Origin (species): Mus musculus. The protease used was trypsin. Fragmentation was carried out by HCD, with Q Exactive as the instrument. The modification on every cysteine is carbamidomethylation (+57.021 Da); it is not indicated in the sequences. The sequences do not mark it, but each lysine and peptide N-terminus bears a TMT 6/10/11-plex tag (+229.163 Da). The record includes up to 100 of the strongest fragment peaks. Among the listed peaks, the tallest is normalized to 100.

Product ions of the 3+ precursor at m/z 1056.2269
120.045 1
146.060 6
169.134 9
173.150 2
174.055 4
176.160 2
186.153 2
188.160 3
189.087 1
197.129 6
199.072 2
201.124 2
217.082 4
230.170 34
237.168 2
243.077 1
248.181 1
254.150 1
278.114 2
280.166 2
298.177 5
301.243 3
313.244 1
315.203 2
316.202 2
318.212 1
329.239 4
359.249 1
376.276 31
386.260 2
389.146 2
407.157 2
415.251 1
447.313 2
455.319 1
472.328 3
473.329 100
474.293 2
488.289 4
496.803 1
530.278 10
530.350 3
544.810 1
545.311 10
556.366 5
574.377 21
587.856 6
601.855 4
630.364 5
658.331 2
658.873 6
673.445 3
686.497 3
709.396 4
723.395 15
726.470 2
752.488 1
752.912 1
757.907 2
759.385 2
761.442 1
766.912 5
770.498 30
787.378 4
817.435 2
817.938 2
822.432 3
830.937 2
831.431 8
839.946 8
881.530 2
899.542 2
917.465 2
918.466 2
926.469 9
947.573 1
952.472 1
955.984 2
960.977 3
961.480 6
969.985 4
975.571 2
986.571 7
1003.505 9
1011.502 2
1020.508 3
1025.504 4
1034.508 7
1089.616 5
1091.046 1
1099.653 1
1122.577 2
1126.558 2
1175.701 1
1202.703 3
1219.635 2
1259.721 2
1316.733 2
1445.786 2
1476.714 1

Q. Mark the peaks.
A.
376.276: y1 +K
473.329: y2 +P
237.168: y2^2
574.377: y3 +T
673.445: y4 +V
770.498: y5 +P
899.542: y6 +E
986.571: y7 +S
1099.653: y8 +I
329.239: b1 +V
686.497: b2 +K
975.571: b4 +CE
488.289: b4^2
1089.616: b5 +N
545.311: b5^2
1202.703: b6 +L
601.855: b6^2
1259.721: b7 +G
630.364: b7^2
1316.733: b8 +G
658.873: b8^2
1445.786: b9 +E
723.395: b9^2
766.912: b10^2 +S
831.431: b11^2 +E
926.469: b12^2 +W[+3.9949]
969.985: b13^2 +S
1034.508: b14^2 +E
1091.046: b15^2 +I
359.249: y1-NH3
455.319: y2-H2O
556.366: y3-H2O
752.488: y5-H2O
881.530: y6-H2O
415.251: b3-NH3^2
757.907: b10-H2O^2
822.432: b11-H2O^2
917.465: b12-H2O^2
960.977: b13-H2O^2
961.480: b13-NH3^2
1025.504: b14-H2O^2
301.243: a1
947.573: a4
169.134: int(PV-CO)
189.087: int(ES-CO)
197.129: int(PV)
199.072: int(ES-H2O)
201.124: int(IS)
217.082: int(ES)
278.114: int(W[+3.9949]S)
280.166: int(PVT-H2O)
298.177: int(PVT)
389.146: int(SEW[+3.9949]-H2O)
407.157: int(SEW[+3.9949])
230.170: tag ion

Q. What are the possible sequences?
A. {"VKCENLGGESEW[+3.9949]SEISEPVTPK": "highly likely, 90%"}

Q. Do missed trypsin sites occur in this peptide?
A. The missed-cleavage count is 1, with no cut after K2.

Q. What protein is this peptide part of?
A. Titin (Ttn, A2ASS6), residues 32688 to 32709.

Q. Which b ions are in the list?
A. b1, b2, b4, b5, b6, b7, b8, b9, b10, b11, b12, b13, b14 and b15.

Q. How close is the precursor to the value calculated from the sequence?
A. We calculate m/z 1056.2230, so the error is +3.7 ppm.